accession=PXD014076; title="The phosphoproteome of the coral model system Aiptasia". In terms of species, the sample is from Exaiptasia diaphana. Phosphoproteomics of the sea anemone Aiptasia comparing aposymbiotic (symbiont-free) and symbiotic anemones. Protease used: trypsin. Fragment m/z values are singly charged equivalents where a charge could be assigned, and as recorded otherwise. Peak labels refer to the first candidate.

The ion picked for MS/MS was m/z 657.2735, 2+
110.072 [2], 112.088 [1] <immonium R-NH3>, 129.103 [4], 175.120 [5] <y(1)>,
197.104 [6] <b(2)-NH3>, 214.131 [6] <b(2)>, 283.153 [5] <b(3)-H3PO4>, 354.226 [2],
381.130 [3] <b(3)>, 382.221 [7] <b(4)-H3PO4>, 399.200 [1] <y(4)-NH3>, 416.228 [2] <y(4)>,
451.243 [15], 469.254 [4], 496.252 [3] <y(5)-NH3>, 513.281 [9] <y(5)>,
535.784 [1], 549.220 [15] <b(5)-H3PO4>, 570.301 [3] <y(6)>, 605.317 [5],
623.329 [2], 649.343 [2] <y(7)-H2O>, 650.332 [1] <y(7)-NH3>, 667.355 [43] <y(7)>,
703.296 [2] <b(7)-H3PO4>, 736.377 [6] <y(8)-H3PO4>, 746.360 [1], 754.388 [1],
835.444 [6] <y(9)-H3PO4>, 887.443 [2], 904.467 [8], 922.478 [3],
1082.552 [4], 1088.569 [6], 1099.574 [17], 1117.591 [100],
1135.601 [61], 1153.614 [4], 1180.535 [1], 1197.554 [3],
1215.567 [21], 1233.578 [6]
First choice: GRS[+79.9663]VS[+79.9663]PGPPGSR 0.99
Elemental formula: C47H82N18O22P2
Theoretical neutral mass: 1312.5326 Da
Bonds covered: 7 of 11
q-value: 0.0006
Residues the ladder does not order: G1-R2, V4-S5, P9-S11